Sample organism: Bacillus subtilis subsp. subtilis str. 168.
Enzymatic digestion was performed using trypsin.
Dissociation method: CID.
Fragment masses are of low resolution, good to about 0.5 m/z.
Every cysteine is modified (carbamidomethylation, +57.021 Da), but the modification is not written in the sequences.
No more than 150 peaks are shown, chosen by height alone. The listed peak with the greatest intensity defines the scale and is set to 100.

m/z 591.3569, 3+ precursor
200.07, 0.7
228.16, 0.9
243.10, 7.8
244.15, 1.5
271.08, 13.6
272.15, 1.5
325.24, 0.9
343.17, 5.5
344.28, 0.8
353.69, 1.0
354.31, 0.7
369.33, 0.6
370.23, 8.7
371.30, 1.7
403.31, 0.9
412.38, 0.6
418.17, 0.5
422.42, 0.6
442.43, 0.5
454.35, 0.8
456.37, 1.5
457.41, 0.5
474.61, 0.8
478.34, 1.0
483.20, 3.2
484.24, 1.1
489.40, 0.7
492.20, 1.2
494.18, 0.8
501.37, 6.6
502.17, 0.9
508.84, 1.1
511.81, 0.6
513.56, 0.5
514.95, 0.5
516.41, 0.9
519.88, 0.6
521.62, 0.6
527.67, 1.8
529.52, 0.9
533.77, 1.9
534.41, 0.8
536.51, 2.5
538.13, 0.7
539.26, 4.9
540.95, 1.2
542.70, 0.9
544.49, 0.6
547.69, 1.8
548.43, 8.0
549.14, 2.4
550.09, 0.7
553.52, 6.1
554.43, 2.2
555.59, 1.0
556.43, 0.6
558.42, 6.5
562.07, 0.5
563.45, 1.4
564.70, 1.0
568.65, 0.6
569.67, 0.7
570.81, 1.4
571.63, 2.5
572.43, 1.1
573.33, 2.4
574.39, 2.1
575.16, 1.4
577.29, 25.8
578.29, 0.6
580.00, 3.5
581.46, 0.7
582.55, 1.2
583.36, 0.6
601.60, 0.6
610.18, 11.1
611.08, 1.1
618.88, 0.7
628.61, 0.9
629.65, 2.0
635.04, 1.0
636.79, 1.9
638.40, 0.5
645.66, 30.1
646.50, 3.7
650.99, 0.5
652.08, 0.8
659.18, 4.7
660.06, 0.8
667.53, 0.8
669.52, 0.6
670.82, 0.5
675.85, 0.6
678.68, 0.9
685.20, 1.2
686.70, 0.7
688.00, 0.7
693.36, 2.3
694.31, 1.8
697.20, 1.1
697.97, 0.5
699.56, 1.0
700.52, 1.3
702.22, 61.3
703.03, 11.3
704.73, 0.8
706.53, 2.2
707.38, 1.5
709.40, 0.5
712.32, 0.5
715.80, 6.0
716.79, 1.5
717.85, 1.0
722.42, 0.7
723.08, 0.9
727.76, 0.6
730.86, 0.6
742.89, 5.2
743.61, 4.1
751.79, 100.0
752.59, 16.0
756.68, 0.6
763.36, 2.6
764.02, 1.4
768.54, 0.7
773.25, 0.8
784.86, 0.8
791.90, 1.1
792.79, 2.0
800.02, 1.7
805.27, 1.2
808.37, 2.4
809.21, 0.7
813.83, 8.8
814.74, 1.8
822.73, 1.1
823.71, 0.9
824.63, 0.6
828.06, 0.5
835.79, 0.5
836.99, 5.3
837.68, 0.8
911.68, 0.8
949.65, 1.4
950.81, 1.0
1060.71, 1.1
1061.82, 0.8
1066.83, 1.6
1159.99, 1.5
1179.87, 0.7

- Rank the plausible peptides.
  [Carbamyl]-GGIVLAIRNELHIPVK, probability 85% / other, probability 15%

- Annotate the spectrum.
  a3 (243.10), b3 (271.08), y3 (343.17), b4 (370.23), b4+i (371.30), b5 (483.20), b5+i (484.24), y13³⁺ (501.37), y9²⁺ (553.52), y10²⁺ (610.18), y11²⁺ (645.66), y12²⁺ (702.22), y13²⁺ (751.79), b15²⁺ (813.83)

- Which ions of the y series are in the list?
  y3, y9, y10, y11, y12 and y13.

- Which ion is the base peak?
  The peak at m/z 751.79 belongs to y13²⁺, i.e. the last 13 residues (VLAIRNELHIPVK), charge 2+.

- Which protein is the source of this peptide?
  Signal recognition particle receptor FtsY (ftsY, P51835), residues 281 to 296.